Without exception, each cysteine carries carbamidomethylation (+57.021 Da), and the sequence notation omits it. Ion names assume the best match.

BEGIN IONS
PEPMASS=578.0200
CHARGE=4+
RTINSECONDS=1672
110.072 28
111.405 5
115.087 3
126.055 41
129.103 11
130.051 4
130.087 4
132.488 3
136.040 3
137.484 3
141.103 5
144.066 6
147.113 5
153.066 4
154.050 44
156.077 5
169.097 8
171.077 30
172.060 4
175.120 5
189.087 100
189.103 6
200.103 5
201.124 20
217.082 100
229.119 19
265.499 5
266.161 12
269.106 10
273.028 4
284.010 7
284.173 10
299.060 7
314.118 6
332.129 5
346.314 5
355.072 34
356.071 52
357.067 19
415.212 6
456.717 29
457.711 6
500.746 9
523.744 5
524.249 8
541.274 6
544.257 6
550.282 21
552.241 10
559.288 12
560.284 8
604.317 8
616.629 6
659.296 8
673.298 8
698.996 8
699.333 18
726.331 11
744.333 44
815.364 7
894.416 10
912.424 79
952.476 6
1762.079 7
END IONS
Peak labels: 147.11 is y1, 284.17 is y2, 415.21 is y3, 544.26 is y4, 673.30 is y5, 744.33 is y6, 815.36 is y7, 912.42 is y8, 456.72 is y8²⁺, 560.28 is y15³⁺, 217.08 is b2, 699.33 is b13²⁺, 129.10 is y1-H2O, 130.09 is y1-NH3, 266.16 is y2-H2O, 726.33 is y6-H2O, 894.42 is y8-H2O, 189.09 is a2, 141.10 is internal PA-CO, 169.10 is internal PA, 201.12 is internal EV-CO, 229.12 is internal EV, 269.11 is internal MH, 314.12 is internal PSM(ox)-H2O, 332.13 is internal PSM(ox), 110.07 is imm H
Assignment: SEVEEGHGKLPSM(ox)PAAEEMHK (prob. 0.99)
PTMs: oxidation on M13
Elemental formula: C96H153N27O35S2
Monoisotopic mass: 2308.0464 Da
Mass error: +2.0 ppm
Intensity explained: 57%
Backbone bonds with an ion: 10 of 20
From protein: Protein ITPRID2 (ITPRID2, P28290)
Residues: 1192-1212
Taxon: Homo sapiens
Observed mass: 2308.051 Da

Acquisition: The sample derives from Homo sapiens. The proteins were cleaved with trypsin. Fragmentation: HCD.